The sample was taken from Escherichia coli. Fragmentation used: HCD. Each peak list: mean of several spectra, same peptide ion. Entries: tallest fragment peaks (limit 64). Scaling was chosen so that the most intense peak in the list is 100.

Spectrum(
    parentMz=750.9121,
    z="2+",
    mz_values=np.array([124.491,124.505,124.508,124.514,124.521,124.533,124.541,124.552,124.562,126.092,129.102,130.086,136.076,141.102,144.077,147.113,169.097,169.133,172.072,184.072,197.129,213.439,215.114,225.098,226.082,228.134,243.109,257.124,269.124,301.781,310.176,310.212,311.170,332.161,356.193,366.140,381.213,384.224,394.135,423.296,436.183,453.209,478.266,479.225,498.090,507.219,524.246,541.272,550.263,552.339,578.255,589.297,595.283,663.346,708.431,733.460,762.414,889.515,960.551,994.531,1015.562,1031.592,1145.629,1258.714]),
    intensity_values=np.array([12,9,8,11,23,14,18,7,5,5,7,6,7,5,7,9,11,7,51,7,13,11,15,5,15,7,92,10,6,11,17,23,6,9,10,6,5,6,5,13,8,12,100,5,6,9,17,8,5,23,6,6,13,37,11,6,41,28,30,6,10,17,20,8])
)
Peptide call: NGALNAAI(+14.02)VGQPAYK (0.99)
Mods: methylation on I8
Calculated mass: 1499.8096 Da
Cleavages seen: 12 of 14
Species: Escherichia coli
Order not shown by the fragments: N1-G2, G10-Q11
Matched peaks:
129.10 y1-H2O
130.09 y1-NH3
136.08 Y immonium
141.10 internal PA-CO
144.08 a2
147.11 y1
169.10 internal PA
172.07 b2
215.11 a3
225.10 b3-H2O
226.08 b3-NH3
228.13 internal LN
243.11 b3
257.12 internal NAA
310.18 y2
332.16 internal PAY
356.19 b4
381.21 y3
384.22 internal NAAI(+14.02)
453.21 b5-NH3
478.27 y4
524.25 b6-NH3
541.27 b6
589.30 y5-NH3
595.28 b7-NH3
663.35 y6
762.41 y7
889.52 y8
960.55 y9
1031.59 y10
1145.63 y11
1258.71 y12